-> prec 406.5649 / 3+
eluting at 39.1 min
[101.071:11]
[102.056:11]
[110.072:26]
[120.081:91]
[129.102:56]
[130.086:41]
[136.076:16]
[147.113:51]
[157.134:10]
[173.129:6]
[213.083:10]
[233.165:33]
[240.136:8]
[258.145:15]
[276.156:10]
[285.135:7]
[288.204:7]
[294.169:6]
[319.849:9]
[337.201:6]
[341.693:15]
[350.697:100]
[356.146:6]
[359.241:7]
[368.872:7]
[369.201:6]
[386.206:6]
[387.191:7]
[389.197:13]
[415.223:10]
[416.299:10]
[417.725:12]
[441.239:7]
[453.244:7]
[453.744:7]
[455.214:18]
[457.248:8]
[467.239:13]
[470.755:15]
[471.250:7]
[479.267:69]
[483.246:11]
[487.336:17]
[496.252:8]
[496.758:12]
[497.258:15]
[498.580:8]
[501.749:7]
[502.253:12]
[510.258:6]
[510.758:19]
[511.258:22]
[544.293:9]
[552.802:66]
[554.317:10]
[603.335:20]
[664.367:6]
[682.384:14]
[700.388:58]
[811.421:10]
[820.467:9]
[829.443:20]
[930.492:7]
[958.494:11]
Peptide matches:
1. LFHRFLQEK - confident
Matched intensity: 50%
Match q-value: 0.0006
Source protein: UTP--glucose-1-phosphate uridylyltransferase (Ugp2, Q91ZJ5)
Organism: Mus musculus
Precursor neutral mass: 1216.673 Da
Residues whose order the peaks leave open: F5-Q7
Identified fragments:
[101.071:11] [imm. Q]
[102.056:11] [imm. E]
[110.072:26] [imm. H]
[120.081:91] [imm. F]
[129.102:56] [y(1)-H2O]
[130.086:41] [y(1)-NH3]
[136.076:16] [unassigned]
[147.113:51] [y(1)]
[157.134:10] [unassigned]
[173.129:6] [unassigned]
[213.083:10] [unassigned]
[233.165:33] [a(2)]
[240.136:8] [unassigned]
[258.145:15] [y(2)-H2O]
[276.156:10] [y(2)]
[285.135:7] [internal-FH]
[288.204:7] [unassigned]
[294.169:6] [internal-HR]
[319.849:9] [y(7)+++]
[337.201:6] [unassigned]
[341.693:15] [unassigned]
[350.697:100] [unassigned]
[356.146:6] [unassigned]
[359.241:7] [unassigned]
[368.872:7] [y(8)+++]
[369.201:6] [unassigned]
[386.206:6] [y(3)-H2O]
[387.191:7] [y(3)-NH3]
[389.197:13] [unassigned]
[415.223:10] [unassigned]
[416.299:10] [unassigned]
[417.725:12] [unassigned]
[441.239:7] [internal-FHR]
[453.244:7] [unassigned]
[453.744:7] [unassigned]
[455.214:18] [unassigned]
[457.248:8] [unassigned]
[467.239:13] [unassigned]
[470.755:15] [y(7)-NH3++]
[471.250:7] [unassigned]
[479.267:69] [y(7)++]
[483.246:11] [unassigned]
[487.336:17] [unassigned]
[496.252:8] [unassigned]
[496.758:12] [unassigned]
[497.258:15] [unassigned]
[498.580:8] [unassigned]
[501.749:7] [unassigned]
[502.253:12] [unassigned]
[510.258:6] [unassigned]
[510.758:19] [unassigned]
[511.258:22] [unassigned]
[544.293:9] [y(8)-NH3++]
[552.802:66] [y(8)++]
[554.317:10] [b(4)]
[603.335:20] [unassigned]
[664.367:6] [y(5)]
[682.384:14] [unassigned]
[700.388:58] [unassigned]
[811.421:10] [unassigned]
[820.467:9] [y(6)]
[829.443:20] [unassigned]
[930.492:7] [unassigned]
[958.494:11] [unassigned]

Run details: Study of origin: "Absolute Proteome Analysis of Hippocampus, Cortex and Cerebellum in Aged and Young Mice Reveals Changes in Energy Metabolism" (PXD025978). Organism of origin: Mus musculus. Proteins were subjected to digestion with trypsin. Instrument: Q Exactive HF (fragmentation by HCD).